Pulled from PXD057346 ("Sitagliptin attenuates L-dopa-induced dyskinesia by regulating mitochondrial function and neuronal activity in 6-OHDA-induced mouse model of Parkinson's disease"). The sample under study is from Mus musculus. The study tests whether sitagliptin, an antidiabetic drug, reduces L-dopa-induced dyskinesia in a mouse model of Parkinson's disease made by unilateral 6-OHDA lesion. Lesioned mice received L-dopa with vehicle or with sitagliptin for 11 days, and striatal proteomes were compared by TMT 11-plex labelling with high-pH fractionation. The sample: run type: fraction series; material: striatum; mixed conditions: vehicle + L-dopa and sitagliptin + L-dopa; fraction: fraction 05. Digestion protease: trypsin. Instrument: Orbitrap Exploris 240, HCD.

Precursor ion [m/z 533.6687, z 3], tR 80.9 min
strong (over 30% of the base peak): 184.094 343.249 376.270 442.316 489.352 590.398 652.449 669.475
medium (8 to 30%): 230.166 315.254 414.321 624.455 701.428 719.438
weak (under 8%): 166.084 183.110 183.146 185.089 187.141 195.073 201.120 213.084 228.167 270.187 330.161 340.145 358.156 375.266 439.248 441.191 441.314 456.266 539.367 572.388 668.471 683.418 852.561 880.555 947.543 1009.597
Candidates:
* (tmt)-LVPLK(succ)ETIK(tmt) (strong)
Molecular formula: C69[13C]8H133N13[15N]2O20
Calculated monoisotopic mass: 1598.0060 Da
Precursor error: -13.6 ppm
Source protein: ATP synthase F(1) complex catalytic subunit beta, mitochondrial (Atp5f1b, P56480)
Interpreted peaks: 376.270: y1; 489.352: y2; 590.398: y3; 719.438: y4; 947.543: y5; 343.249: b1; 442.316: b2; 539.367: b3; 652.449: b4; 880.555: b5; 1009.597: b6; 572.388: y3-H2O; 701.428: y4-H2O; 315.254: a1; 414.321: a2; 624.455: a4; 852.561: a5; 330.161: internal-K(succ)E-CO; 340.145: internal-K(succ)E-H2O; 358.156: internal-K(succ)E; 439.248: internal-PLK(succ); 230.166: tag ion